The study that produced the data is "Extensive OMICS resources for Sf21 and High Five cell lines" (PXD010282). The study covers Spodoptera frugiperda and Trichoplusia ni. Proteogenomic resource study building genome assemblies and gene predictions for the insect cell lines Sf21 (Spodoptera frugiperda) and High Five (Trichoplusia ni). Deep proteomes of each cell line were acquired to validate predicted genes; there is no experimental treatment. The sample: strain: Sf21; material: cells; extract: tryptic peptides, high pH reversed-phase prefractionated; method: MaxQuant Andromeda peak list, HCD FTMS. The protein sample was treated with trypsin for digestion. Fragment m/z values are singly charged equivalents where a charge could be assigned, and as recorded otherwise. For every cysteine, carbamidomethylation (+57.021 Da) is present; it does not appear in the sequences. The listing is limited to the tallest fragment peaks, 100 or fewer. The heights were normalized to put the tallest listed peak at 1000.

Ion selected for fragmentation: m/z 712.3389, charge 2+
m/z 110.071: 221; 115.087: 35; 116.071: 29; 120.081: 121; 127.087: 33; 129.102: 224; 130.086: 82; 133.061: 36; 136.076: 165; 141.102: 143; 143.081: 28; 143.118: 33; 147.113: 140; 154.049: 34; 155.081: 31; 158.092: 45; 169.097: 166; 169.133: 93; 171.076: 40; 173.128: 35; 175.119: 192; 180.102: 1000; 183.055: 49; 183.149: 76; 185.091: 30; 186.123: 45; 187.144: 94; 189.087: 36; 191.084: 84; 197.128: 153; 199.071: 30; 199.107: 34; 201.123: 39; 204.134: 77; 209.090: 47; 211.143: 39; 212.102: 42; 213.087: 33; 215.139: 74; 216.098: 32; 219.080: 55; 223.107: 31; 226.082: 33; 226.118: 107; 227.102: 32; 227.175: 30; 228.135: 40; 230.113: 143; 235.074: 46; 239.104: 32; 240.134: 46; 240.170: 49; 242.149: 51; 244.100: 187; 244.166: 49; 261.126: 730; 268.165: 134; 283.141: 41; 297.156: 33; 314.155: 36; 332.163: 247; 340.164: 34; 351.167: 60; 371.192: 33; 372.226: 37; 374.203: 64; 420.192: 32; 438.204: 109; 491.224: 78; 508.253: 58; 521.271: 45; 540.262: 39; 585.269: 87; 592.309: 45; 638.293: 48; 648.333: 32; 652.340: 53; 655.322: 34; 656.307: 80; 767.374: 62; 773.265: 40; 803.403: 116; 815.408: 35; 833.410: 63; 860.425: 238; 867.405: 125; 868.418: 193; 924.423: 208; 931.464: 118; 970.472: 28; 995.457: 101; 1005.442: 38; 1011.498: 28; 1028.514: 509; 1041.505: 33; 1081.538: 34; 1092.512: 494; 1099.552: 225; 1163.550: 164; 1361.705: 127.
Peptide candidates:
  LM(+15.99)APAGPNAFSM(+15.99)GK 99%
Modifications: oxidation on M2 and oxidation on M12
Chemical formula: C61H98N16O19S2
Precursor error: -0.2 ppm
Intensity explained: 51%
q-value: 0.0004
Taxon: Spodoptera frugiperda
Order taken from the database: L1-M2, P7-N8
Assignments:
mz,ion
120.081,immonium F
129.102,y1-H2O
130.086,y1-NH3
147.113,y1
186.123,y2-H2O
197.128,b2-CH4SO
204.134,y2
226.118,PAG internal
240.134,APA internal
261.126,b2
268.165,b3-CH4SO
283.141,PNA internal
297.156,APAG internal
314.155,b3-H2O
332.163,b3
351.167,y3
374.203,y4-CH4SO
420.192,y4-H2O
438.204,y4
508.253,PAGPNA internal
521.271,y5-CH4SO
585.269,y5
592.309,y6-CH4SO
638.293,y6-H2O
656.307,y6
803.403,y8-CH4SO
860.425,y9-CH4SO
867.405,y8
924.423,y9
931.464,y10-CH4SO
995.457,y10
1028.514,y11-CH4SO
1092.512,y11
1099.552,y12-CH4SO
1163.550,y12